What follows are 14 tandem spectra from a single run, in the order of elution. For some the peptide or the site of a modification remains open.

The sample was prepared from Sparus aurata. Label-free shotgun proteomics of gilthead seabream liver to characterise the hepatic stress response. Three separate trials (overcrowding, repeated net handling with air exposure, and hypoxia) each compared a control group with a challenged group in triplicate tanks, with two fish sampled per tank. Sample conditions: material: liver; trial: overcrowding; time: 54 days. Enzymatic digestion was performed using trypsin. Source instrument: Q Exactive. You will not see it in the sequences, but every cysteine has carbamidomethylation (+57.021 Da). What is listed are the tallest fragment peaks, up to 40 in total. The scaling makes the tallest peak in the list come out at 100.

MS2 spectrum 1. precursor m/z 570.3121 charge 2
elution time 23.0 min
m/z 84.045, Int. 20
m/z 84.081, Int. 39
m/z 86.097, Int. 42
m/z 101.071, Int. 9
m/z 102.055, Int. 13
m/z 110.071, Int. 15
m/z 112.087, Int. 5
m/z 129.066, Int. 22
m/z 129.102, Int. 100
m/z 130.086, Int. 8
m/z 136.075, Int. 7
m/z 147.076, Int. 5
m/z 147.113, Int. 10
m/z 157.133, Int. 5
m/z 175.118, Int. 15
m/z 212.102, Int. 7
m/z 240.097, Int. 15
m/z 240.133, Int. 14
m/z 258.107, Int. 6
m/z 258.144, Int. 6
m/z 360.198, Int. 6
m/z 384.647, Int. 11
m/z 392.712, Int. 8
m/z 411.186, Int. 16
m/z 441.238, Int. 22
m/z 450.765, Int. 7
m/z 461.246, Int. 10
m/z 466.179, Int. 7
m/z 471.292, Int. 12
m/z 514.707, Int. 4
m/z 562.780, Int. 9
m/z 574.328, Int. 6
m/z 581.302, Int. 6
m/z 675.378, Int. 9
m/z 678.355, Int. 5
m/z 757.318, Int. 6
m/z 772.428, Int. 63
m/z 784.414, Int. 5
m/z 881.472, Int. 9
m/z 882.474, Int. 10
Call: (pyro)-QQKPTLTGQR
Assignment confidence: 99%
Peak labels: 84.045 a1, 84.081 K-NH3 immonium, 86.097 L/I immonium, 101.071 Q immonium, 112.087 R-NH3 immonium, 175.118 y1, 212.102 a2, 240.097 b2, 360.198 y3, 450.765 y8²⁺, 461.246 y4, 574.328 y5, 675.378 y6, 772.428 y7

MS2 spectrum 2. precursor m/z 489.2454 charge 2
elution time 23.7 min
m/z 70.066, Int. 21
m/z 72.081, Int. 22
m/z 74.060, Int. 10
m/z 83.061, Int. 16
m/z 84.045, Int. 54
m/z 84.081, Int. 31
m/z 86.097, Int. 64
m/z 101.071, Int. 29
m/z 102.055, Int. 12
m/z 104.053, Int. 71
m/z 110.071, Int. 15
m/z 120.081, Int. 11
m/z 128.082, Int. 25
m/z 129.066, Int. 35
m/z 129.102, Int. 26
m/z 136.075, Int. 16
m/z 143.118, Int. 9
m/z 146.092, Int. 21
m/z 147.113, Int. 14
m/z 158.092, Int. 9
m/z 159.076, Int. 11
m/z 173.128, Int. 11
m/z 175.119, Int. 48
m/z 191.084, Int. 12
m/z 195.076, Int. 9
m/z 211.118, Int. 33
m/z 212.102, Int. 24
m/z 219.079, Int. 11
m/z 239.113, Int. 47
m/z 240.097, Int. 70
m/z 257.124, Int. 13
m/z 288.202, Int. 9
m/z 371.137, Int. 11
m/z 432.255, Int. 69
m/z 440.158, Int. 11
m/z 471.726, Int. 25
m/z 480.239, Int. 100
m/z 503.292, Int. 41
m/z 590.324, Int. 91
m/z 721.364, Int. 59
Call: QQMSAGSLR
Assignment confidence: 99%
Taxon: Sparus aurata
Peak labels: 84.045 Q-NH3 immonium, 86.097 L/I immonium, 101.071 a1, 104.053 M immonium, 129.066 internal AG, 158.092 y1-NH3, 159.076 internal SA, 175.119 y1, 191.084 internal MS-CO, 219.079 internal MS, 239.113 b2-H2O, 240.097 b2-NH3, 257.124 b2, 288.202 y2, 371.137 b3-NH3, 432.255 y4, 480.239 parent-H2O²⁺, 503.292 y5, 590.324 y6, 721.364 y7

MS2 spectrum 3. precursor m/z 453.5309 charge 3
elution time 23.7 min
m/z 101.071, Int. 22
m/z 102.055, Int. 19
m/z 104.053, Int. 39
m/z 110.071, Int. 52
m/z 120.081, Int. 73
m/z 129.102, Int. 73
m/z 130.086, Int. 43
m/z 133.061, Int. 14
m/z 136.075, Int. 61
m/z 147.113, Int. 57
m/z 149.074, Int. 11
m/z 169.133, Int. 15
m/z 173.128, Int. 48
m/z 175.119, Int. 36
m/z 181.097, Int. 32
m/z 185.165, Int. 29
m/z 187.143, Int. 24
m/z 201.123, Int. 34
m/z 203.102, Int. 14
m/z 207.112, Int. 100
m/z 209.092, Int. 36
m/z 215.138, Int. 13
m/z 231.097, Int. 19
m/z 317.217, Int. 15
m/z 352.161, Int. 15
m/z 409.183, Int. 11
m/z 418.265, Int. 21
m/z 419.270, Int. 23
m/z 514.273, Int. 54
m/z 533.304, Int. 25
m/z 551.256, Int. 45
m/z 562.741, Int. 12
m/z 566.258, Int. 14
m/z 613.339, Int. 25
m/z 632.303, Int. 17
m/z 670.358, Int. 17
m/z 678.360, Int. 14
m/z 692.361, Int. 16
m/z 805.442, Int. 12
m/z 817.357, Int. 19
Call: SFSGYGGHGMSSGK
Assignment confidence: 90%
Taxon: Sparus aurata
Peak labels: 104.053 M immonium, 110.071 H immonium, 120.081 F immonium, 129.102 y1-H2O, 130.086 y1-NH3, 136.075 Y immonium, 147.113 y1, 207.112 a2, 352.161 y7²⁺, 409.183 y9²⁺, 562.741 y12²⁺, 566.258 y6, 817.357 y9

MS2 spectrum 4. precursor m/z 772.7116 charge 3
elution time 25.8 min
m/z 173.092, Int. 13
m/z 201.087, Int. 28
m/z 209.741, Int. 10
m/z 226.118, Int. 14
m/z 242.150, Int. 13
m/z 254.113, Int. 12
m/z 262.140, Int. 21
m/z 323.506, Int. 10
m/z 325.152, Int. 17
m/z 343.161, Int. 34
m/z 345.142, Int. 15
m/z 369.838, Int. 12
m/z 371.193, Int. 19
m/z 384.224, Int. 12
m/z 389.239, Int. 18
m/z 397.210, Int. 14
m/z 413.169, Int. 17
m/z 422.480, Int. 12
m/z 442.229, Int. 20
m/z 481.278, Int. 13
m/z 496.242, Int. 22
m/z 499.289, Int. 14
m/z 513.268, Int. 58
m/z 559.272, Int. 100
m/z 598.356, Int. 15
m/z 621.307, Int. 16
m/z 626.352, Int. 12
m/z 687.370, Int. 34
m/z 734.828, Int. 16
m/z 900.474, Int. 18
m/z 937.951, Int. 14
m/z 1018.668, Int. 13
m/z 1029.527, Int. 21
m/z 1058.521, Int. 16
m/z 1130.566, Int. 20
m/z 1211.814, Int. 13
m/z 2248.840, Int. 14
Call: EAAAVKEEASAETENVKPAEDK
Assignment confidence: 90%
Taxon: Sparus aurata
Peak labels: 173.092 a2, 201.087 b2, 242.150 internal AAV, 254.113 b3-H2O, 262.140 y2, 325.152 b4-H2O, 343.161 b4, 345.142 internal TEN, 413.169 internal PAED, 442.229 b5, 559.272 y5, 621.307 y11-H2O²⁺, 687.370 y6, 900.474 y8, 937.951 y17²⁺, 1029.527 y9, 1058.521 y20²⁺, 1130.566 y10

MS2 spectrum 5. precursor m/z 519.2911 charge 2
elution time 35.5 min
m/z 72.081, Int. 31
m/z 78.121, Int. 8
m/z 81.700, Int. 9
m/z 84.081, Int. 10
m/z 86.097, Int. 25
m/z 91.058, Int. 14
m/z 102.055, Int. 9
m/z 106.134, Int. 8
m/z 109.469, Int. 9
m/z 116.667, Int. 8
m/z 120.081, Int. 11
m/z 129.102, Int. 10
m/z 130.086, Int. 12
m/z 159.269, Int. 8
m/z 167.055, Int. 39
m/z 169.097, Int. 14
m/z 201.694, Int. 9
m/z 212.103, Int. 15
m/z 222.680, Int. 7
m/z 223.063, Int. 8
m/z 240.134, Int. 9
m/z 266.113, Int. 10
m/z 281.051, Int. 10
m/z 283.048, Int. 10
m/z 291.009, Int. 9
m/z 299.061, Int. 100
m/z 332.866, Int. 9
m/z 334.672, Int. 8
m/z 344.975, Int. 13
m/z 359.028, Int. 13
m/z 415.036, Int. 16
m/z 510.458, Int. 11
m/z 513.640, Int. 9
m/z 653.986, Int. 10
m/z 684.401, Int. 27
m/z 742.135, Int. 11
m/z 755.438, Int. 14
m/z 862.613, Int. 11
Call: NPAAPAEIVR
Assignment confidence: 90%
Taxon: Sparus aurata
Peak labels: 72.081 V immonium, 86.097 L/I immonium, 102.055 E immonium, 212.103 b2, 240.134 internal PAA, 266.113 b3-NH3, 684.401 y6, 755.438 y7

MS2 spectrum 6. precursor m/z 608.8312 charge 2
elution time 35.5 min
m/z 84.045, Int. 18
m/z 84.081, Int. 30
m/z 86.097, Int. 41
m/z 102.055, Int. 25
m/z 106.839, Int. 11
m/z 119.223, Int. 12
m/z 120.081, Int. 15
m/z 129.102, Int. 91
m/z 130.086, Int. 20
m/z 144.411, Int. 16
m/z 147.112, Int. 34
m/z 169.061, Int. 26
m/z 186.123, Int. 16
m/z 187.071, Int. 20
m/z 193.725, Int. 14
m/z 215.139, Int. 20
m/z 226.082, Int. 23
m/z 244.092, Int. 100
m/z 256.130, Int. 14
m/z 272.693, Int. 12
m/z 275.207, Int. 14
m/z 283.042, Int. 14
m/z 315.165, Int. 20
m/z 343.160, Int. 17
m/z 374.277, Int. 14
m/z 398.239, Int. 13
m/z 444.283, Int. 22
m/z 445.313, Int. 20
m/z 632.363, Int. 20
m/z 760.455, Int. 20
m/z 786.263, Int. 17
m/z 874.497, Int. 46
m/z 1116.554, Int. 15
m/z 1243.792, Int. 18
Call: (ac)-SGGVNSIDAVKK
Assignment confidence: 99%
Taxon: Sparus aurata
Peak labels: 84.081 K-NH3 immonium, 86.097 L/I immonium, 102.055 a1, 129.102 y1-H2O, 130.086 y1-NH3, 147.112 y1, 169.061 b2-H2O, 187.071 b2, 226.082 b3-H2O, 244.092 b3, 275.207 y2, 315.165 a4, 343.160 b4, 374.277 y3, 445.313 y4, 760.455 y7, 874.497 y8

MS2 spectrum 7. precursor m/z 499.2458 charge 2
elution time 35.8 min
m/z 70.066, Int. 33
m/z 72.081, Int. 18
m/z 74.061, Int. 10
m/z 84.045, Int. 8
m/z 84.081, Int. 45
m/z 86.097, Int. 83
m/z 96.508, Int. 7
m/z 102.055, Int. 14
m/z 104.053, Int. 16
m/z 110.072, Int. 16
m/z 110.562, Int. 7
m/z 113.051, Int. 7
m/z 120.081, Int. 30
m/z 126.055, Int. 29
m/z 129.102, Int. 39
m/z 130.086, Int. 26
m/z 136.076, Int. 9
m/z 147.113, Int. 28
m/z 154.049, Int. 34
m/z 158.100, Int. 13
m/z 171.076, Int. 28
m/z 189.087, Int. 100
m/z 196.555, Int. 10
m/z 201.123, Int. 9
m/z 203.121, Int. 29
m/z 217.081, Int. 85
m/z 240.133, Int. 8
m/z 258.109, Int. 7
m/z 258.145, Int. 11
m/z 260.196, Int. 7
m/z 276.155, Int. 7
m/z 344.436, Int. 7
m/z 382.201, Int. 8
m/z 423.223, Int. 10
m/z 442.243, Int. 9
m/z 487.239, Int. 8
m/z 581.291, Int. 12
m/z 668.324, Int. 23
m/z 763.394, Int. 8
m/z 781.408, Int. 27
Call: SELSGTFEK
Assignment confidence: 99%
Taxon: Sparus aurata
Peak labels: 74.061 T immonium, 84.045 E-H2O immonium, 84.081 K-NH3 immonium, 86.097 L/I immonium, 102.055 E immonium, 120.081 F immonium, 129.102 y1-H2O, 130.086 y1-NH3, 147.113 y1, 189.087 a2, 201.123 internal LS, 217.081 b2, 258.145 y2-H2O, 276.155 y2, 382.201 y7-H2O²⁺, 423.223 y3, 581.291 y5, 668.324 y6, 763.394 y7-H2O, 781.408 y7

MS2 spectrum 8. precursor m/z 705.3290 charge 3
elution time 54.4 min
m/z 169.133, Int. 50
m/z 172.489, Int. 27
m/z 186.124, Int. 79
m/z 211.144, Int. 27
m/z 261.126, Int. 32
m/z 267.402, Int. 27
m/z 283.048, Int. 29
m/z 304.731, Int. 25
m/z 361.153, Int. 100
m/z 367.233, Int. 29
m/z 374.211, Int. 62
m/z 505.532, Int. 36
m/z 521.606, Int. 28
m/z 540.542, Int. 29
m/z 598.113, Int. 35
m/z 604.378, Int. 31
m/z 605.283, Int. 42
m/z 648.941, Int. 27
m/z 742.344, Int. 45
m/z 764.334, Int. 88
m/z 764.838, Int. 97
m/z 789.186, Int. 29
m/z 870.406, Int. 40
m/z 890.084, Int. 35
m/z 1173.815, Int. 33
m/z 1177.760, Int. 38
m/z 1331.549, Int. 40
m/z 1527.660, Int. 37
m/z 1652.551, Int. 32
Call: NVM(ox)LLPVGSSDDGAHSQNEK
Assignment confidence: 90%
Taxon: Sparus aurata
Peak labels: 186.124 a2, 361.153 b3, 367.233 internal LPVG, 374.211 internal M(ox)LL, 605.283 y5, 742.344 y6, 764.334 y15²⁺, 764.838 y15²⁺ iso1, 870.406 y8, 1331.549 y13, 1527.660 y15

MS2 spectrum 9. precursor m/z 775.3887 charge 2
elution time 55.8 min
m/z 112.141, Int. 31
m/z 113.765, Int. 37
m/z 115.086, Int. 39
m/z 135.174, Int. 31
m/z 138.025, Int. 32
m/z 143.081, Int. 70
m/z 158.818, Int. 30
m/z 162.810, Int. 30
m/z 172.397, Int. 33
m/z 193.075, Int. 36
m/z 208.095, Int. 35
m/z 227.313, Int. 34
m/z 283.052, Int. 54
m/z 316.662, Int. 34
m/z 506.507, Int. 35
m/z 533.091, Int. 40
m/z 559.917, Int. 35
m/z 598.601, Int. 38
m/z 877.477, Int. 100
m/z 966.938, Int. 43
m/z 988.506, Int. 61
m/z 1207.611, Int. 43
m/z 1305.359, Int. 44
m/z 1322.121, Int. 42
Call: AAAEAMQGPIQTAYK
Assignment confidence: 60%
Peak labels: 115.086 a2, 143.081 b2, 877.477 y8, 988.506 y9-NH3, 1207.611 y11

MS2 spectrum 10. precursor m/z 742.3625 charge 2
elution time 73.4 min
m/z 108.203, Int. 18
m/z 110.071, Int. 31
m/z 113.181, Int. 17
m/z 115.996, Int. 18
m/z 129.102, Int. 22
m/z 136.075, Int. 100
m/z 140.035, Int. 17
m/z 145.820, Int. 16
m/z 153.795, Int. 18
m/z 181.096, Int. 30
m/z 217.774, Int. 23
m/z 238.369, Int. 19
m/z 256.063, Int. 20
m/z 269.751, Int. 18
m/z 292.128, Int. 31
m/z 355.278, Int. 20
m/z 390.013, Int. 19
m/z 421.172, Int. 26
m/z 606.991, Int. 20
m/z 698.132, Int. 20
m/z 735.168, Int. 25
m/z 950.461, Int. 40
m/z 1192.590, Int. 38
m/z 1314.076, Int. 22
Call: YQEISNNLEFAR
Assignment confidence: 90%
Taxon: Sparus aurata
Peak labels: 136.075 Y immonium, 292.128 b2, 421.172 b3, 950.461 y8, 1192.590 y10

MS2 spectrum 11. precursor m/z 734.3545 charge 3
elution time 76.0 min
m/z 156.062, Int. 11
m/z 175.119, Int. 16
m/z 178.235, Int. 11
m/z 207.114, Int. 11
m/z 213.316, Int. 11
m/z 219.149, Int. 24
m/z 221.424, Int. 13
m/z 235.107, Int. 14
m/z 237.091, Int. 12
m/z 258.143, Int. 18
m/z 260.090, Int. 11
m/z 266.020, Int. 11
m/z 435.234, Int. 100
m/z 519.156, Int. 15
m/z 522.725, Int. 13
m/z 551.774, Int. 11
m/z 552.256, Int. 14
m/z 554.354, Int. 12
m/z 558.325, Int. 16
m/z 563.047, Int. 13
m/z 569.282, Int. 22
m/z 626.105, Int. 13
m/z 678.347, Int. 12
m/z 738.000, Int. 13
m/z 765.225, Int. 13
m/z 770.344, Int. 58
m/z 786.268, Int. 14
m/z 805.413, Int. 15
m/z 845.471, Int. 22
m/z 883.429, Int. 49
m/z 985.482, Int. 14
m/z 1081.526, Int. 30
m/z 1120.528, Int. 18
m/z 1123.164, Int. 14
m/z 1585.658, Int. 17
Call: GNFHLHVSNNPTLGYDPYR
Assignment confidence: 90%
Taxon: Sparus aurata
Peak labels: 175.119 y1, 435.234 y3, 552.256 b5-NH3, 569.282 b5, 770.344 y6, 805.413 b7, 883.429 y7, 1081.526 y9, 1120.528 b10

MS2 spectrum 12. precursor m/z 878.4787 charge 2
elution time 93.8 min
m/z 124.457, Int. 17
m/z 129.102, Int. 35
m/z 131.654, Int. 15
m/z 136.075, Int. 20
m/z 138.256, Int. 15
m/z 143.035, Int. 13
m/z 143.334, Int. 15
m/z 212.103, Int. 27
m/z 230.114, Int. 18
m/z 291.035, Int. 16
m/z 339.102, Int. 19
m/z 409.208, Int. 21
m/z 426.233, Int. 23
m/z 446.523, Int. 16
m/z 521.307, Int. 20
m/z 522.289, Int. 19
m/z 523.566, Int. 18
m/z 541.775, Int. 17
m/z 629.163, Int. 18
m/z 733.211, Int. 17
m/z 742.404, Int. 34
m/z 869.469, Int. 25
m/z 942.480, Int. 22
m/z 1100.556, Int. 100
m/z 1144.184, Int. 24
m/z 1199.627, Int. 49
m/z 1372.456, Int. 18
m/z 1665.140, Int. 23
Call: QTLTLVGTEAGPLEAAGK
Assignment confidence: 90%
Taxon: Sparus aurata
Peak labels: 129.102 y1-H2O, 212.103 b2-H2O, 230.114 b2, 426.233 b4-H2O, 541.775 y12-H2O²⁺, 742.404 y8, 869.469 parent-H2O²⁺, 942.480 y10, 1100.556 y12, 1199.627 y13

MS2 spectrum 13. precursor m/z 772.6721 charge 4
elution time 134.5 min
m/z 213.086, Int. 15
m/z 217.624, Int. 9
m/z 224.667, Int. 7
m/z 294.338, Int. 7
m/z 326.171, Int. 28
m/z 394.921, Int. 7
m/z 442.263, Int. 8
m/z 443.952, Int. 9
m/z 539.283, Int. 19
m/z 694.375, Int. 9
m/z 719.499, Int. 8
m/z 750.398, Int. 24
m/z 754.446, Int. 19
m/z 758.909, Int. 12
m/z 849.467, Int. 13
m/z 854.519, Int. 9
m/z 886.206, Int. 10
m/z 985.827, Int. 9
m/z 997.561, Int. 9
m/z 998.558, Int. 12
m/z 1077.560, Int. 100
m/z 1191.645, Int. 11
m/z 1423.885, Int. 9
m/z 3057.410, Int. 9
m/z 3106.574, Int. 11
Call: KADIINVVSGPITYTPDLLPMVGPHQGVR
Assignment confidence: 60%
Peak labels: 213.086 internal PD, 326.171 internal PDL, 539.283 y10²⁺, 750.398 y7, 754.446 b7, 849.467 y8, 997.561 b10, 1077.560 y10

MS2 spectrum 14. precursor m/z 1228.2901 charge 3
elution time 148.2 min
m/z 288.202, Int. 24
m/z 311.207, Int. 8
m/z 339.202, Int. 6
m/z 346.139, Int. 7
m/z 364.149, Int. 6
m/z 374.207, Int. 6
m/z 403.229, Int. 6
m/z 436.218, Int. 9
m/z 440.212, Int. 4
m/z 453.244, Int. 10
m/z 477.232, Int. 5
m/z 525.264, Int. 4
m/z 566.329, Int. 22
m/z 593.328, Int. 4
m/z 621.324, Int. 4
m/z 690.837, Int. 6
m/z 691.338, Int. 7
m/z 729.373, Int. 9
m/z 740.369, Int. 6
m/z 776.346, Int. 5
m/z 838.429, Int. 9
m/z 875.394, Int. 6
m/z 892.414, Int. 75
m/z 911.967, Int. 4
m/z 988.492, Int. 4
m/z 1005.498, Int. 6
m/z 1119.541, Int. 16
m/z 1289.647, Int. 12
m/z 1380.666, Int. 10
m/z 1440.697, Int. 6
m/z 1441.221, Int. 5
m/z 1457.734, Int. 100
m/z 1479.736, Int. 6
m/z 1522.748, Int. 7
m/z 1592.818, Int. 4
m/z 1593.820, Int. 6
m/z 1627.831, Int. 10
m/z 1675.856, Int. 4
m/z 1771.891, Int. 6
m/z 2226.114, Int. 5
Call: DTFLKPDFTSLDVLTFAGSGIPAGINIPNYDDIR
Assignment confidence: 90%
Taxon: Sparus aurata
Peak labels: 288.202 y2, 339.202 internal GIPA, 346.139 b3-H2O, 364.149 b3, 403.229 y3, 453.244 internal PAGIN, 477.232 b4, 566.329 internal PAGINI, 690.837 b12²⁺, 691.338 b12²⁺ iso1, 729.373 y13²⁺, 740.369 b13²⁺, 838.429 b15-H2O²⁺, 875.394 y7-NH3, 892.414 y7, 911.967 b16-H2O²⁺, 1005.498 y8, 1119.541 y9, 1289.647 y11, 1380.666 b12, 1440.697 y13-NH3, 1457.734 y13, 1479.736 b13, 1592.818 b14, 1593.820 b14 iso1, 1627.831 y15, 1675.856 b15-H2O, 1771.891 y17, 2226.114 b21